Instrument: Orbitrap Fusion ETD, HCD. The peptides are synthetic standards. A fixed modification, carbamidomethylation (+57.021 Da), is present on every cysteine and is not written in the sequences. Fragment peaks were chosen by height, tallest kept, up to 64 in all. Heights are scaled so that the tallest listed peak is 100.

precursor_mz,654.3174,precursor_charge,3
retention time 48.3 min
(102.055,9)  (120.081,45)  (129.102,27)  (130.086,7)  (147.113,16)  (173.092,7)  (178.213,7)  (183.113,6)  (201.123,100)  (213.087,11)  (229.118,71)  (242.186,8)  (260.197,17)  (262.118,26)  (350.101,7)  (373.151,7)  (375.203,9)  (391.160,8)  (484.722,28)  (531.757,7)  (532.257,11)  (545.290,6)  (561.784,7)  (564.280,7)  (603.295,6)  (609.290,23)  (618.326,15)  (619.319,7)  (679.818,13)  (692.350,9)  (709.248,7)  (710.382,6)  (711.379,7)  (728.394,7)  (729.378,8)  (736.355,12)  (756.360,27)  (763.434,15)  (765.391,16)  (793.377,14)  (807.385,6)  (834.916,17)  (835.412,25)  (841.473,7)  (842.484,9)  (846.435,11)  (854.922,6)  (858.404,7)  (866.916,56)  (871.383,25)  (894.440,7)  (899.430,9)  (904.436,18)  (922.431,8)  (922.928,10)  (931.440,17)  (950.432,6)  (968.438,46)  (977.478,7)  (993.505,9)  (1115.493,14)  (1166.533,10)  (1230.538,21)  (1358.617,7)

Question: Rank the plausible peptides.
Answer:
* VEFNLKDFPDFSM[Oxidation]DLK, probability 0.99

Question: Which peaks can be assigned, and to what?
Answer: 102.055 Imm-E | 120.081 Imm-F | 129.102 y1-H2O+ | 130.086 y1-NH3+ | 147.113 y1+ | 201.123 a2+ | 213.087 PD internal | 229.118 b2+ | 242.186 y2-H2O+ | 260.197 y2+ | 262.118 FN internal | 350.101 SM[Oxidation]D internal | 373.151 EFN-H2O internal | 375.203 FNL internal | 391.160 EFN internal | 484.722 y8++ | 545.290 y5-CH4SO+ | 609.290 y5+ | 679.818 y11++ | 692.350 y6-CH4SO+ | 709.248 PDFSM[Oxidation]D internal | 736.355 y12++ | 756.360 y6+ | 793.377 y13++ | 807.385 y7-CH4SO+ | 834.916 y14-CH4SO++ | 835.412 y14-CH4SO++ isotope | 846.435 b7+ | 858.404 y14-NH3++ | 866.916 y14++ | 871.383 y7+ | 899.430 y15-CH4SO++ | 904.436 y8-CH4SO+ | 922.431 y15-H2O++ | 922.928 y15-NH3++ | 931.440 y15++ | 950.432 y8-H2O+ | 968.438 y8+ | 993.505 b8+ | 1115.493 y9+ | 1166.533 y10-CH4SO+ | 1230.538 y10+ | 1358.617 y11+

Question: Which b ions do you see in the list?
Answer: b2, b7 and b8.